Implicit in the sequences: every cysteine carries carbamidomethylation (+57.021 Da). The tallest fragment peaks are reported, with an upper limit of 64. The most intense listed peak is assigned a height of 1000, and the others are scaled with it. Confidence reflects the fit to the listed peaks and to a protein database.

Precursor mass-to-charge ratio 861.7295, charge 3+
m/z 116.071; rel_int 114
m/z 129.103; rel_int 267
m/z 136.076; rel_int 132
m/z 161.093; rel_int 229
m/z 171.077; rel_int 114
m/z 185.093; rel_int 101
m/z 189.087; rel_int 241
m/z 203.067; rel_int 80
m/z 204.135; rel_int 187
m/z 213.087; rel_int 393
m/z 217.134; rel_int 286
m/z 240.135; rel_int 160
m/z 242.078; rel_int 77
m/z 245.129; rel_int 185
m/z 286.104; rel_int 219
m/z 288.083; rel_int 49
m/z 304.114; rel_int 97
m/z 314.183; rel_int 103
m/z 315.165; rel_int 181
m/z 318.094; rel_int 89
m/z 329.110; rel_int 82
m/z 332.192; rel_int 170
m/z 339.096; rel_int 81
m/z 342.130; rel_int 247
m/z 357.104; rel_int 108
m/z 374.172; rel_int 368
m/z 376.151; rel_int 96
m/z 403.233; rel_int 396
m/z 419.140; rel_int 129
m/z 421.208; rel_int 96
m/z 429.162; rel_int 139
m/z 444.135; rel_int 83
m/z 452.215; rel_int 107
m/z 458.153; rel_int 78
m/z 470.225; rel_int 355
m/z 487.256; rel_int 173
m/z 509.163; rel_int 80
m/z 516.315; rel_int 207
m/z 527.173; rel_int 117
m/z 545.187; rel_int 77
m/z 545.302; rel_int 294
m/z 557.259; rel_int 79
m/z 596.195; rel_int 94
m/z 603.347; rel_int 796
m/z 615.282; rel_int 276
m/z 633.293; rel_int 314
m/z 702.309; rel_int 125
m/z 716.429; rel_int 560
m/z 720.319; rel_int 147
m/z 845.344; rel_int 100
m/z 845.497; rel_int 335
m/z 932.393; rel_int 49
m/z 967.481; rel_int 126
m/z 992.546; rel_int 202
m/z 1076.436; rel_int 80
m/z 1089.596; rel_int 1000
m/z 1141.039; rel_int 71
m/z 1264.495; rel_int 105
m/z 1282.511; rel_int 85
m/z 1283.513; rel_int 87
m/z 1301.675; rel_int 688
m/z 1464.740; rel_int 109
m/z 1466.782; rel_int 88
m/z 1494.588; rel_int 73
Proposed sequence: TSDDGSSPDEKYPDPFEISLAQGK (very strong, 99%)
PTMs: none; Formula: C111H167N27O44; Mass error: +0.3 ppm; Share of listed intensity explained: 80%; Observed mass: 2582.167 Da; Residues the ladder does not order: T1-S2, G5-S7, P8-K11, P13-D14, F16-E17, G23-K24
Labelled peaks:
1089.596,y10
603.347,y6
1301.675,y12
716.429,y7
403.233,y4
213.087,PD internal
374.172,PFE internal
470.225,PDEK internal
633.293,PDEKY internal
545.302,y10²⁺
217.134,PF-CO internal
129.103,y1-H2O
342.130,PDE internal
189.087,b2
161.093,a2
286.104,b3-H2O
516.315,y5
992.546,y9
204.135,y2
245.129,PF internal
315.165,y3-NH3
487.256,PFEI internal
332.192,y3
429.162,SPDE internal
136.076,imm. Y
419.140,b4
967.481,y17²⁺
171.077,b2-H2O
1464.740,y13
1264.495,b12-H2O
314.183,y3-H2O
185.093,SP internal
304.114,b3
421.208,EKY internal
376.151,YPD internal
318.094,SDD internal
1283.513,b12 isotope
1282.511,b12
203.067,SD internal
458.153,b5-H2O
545.187,b6-H2O
1494.588,b14
288.083,DDG internal

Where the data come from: Species sampled: Homo sapiens. Proteolytic enzyme: trypsin. Ions fragmented via HCD.